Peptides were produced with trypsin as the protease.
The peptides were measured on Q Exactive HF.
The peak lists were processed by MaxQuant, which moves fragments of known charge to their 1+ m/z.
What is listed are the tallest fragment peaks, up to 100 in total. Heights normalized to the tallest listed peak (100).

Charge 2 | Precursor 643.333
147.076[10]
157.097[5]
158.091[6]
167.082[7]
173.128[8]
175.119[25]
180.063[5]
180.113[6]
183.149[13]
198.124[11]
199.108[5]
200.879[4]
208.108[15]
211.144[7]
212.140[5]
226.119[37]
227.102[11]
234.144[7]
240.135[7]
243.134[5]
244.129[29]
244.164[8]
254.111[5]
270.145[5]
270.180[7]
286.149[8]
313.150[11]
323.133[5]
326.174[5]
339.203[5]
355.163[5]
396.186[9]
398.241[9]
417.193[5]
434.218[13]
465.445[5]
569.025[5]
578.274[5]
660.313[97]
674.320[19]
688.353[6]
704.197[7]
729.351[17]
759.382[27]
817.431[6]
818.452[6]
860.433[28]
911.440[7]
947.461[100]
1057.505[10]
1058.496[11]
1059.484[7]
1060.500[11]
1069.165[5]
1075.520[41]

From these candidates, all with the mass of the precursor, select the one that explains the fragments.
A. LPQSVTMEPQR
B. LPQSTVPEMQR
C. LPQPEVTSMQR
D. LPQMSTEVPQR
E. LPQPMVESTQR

B; LPQSTVPEMQR. In terms of matched b and y ions, the counts are 7 for A, 9 for B, 6 for C, 5 for D and 5 for E.

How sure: 99%
Peak annotations: y1-NH3 at 158.091; y1 at 175.119; a2 at 183.149; internal-PQ-CO at 198.124; internal-PE-CO at 199.108; b2 at 211.144; internal-PQ at 226.119; internal-PE at 227.102; y2-NH3 at 286.149; internal-PQS at 313.150; b3 at 339.203; y3-NH3 at 417.193; y3 at 434.218; y10-NH3 2+ at 578.274; y5 at 660.313; y6 at 759.382; y7 at 860.433; y8 at 947.461; y9-H2O at 1057.505; y9-NH3 at 1058.496; y9 at 1075.520